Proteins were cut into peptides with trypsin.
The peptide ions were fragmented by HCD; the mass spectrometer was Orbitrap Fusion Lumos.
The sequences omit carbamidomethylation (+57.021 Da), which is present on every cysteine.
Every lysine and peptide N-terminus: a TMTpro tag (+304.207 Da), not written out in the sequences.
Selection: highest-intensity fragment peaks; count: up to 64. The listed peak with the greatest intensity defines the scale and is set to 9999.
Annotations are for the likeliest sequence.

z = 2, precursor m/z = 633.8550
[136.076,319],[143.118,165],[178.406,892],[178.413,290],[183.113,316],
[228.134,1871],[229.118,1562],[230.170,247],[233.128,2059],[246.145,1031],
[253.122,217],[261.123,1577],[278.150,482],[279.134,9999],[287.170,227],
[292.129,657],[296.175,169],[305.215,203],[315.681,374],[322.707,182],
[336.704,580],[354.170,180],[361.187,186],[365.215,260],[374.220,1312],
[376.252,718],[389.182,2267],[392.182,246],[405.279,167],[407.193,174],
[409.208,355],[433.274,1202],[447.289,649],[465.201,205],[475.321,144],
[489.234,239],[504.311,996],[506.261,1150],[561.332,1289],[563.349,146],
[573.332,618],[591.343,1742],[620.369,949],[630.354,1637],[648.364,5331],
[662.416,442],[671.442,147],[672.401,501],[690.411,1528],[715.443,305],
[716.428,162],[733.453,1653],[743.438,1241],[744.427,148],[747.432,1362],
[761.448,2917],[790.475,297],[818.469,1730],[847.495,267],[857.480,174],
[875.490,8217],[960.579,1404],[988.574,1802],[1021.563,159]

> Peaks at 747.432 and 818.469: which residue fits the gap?
The separation is 71.037, consistent with alanine (A) at residue mass 71.037.

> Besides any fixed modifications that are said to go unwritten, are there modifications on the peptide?
None to report.

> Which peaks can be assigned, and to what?
m/z 136.076: immonium Y
m/z 228.134: int(VGA)
m/z 261.123: y2-H2O
m/z 279.134: y2
m/z 305.215: tag ion
m/z 405.279: a1
m/z 433.274: b1
m/z 504.311: b2
m/z 563.349: a3
m/z 573.332: b3-H2O
m/z 591.343: b3
m/z 662.416: a4
m/z 672.401: b4-H2O
m/z 690.411: b4
m/z 747.432: b5
m/z 790.475: a6
m/z 818.469: b6
m/z 847.495: a7
m/z 857.480: b7-H2O
m/z 875.490: b7
m/z 960.579: a8
m/z 988.574: b8

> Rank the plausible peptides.
QASVGAGIPY (prob. 99%)

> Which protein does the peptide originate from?
Acetyl-CoA acetyltransferase, cytosolic (ACAT2, Q9BWD1), residues 72 to 81.

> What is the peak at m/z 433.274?
m/z 433.274 is b1: the first residue (Q), charge 1+.

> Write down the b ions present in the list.
b1, b2, b3, b4, b5, b6, b7 and b8.

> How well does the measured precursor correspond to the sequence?
The deviation from the calculated m/z of 633.8543 is +1.1 ppm.